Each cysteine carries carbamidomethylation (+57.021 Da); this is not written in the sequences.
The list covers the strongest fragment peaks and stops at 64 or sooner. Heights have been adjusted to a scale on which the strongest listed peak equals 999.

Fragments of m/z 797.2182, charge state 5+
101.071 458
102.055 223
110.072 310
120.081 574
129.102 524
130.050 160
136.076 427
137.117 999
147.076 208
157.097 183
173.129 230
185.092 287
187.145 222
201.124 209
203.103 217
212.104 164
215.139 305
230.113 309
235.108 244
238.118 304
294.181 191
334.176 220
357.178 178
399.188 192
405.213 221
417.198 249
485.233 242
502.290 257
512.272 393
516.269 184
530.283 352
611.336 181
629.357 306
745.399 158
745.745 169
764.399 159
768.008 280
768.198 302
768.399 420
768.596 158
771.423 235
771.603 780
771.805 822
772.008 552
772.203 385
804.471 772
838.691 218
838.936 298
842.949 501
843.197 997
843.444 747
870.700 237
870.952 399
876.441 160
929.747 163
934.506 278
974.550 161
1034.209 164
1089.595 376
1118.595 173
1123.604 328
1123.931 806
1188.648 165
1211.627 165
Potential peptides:
1. GAPSATQPATAETQHIADQVRSQLEEKENKKFPVFK as its M+1 isotope, tentative, 60%
Precursor neutral mass: 3981.055 Da (M+1 peak)
Identified fragments: 101.071 is a2; 102.055 is E immonium; 110.072 is H immonium; 120.081 is F immonium; 129.102 is y1-18; 294.181 is y2; 485.233 is b6; 1123.604 is y29^3; 1123.931 is y29^3+i

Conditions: Taxon: Homo sapiens. The sample: strain: MCF-7; material: cell lysate; method: SILAC, Q Exactive; silac pair: MCF-7 vs MCF-7 control. Ion dissociation was performed by HCD.